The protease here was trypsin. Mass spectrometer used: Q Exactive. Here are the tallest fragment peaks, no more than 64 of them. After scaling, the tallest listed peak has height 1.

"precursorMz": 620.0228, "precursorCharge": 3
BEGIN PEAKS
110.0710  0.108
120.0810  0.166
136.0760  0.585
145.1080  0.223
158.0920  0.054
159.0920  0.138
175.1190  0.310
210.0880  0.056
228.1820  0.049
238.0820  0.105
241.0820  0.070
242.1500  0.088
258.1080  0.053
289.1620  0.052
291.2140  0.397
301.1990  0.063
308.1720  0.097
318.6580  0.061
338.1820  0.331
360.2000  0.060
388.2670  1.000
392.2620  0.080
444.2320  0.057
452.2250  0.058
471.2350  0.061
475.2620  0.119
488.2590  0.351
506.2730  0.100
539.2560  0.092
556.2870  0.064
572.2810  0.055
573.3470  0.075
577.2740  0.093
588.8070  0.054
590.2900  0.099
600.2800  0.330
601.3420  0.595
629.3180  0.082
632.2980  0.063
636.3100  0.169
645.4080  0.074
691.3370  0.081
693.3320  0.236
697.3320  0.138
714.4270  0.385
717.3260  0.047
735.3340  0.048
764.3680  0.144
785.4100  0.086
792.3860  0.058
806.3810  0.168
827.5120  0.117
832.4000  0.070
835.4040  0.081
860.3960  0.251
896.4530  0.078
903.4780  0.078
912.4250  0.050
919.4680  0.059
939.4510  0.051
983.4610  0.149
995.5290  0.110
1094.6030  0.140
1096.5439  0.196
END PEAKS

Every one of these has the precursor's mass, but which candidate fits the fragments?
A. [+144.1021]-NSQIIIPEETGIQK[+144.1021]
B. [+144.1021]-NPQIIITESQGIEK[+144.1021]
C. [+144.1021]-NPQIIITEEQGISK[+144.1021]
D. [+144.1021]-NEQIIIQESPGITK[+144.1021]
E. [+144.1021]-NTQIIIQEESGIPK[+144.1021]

E
b and y ions matched to peaks: 1 for A, 1 for B, 1 for C, 2 for D and 8 for E.

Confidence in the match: 99%
Peak identities: 145.1080 is intact tag; 291.2140 is y1; 360.2000 is b2; 388.2670 is y2; 471.2350 is b3-NH3; 488.2590 is b3; 573.3470 is a4; 601.3420 is b4; 645.4080 is y5; 714.4270 is b5; 827.5120 is b6